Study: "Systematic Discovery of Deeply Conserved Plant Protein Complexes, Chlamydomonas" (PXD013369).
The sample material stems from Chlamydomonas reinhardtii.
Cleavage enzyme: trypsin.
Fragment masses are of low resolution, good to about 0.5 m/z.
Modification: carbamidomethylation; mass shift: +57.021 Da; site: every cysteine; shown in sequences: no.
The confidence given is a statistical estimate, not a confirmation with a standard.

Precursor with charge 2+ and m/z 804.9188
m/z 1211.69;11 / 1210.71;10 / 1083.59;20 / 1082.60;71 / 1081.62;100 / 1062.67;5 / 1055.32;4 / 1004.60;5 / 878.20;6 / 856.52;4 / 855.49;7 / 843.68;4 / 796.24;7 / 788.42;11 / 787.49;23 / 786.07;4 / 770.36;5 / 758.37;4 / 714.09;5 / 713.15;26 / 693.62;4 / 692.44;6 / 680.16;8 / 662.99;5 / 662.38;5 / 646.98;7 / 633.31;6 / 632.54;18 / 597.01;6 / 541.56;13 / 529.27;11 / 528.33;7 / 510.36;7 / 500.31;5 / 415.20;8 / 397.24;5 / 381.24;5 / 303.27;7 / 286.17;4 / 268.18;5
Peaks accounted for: 303.27 [y(2)], 529.27 [y(4)], 692.44 [y(5)], 855.49 [y(6)], 1081.62 [y(8)], 541.56 [y(8)++], 1210.71 [y(9)], 662.38 [y(10)++], 713.15 [y(11)++], 528.33 [b(5)], 415.20 [y(3)-NH3], 268.18 [b(3)-H2O], 381.24 [b(4)-H2O], 510.36 [b(5)-H2O], 1062.67 [b(9)-H2O], 500.31 [a(5)], 856.52 [y(6) M+1], 1082.60 [y(8) M+1]
Possible sequences:
* AITLEPEYYPEKR	confident, 99%
Calculated mass: 1607.8195 Da
Matched intensity: 64%
Cleavages seen: 8 of 12
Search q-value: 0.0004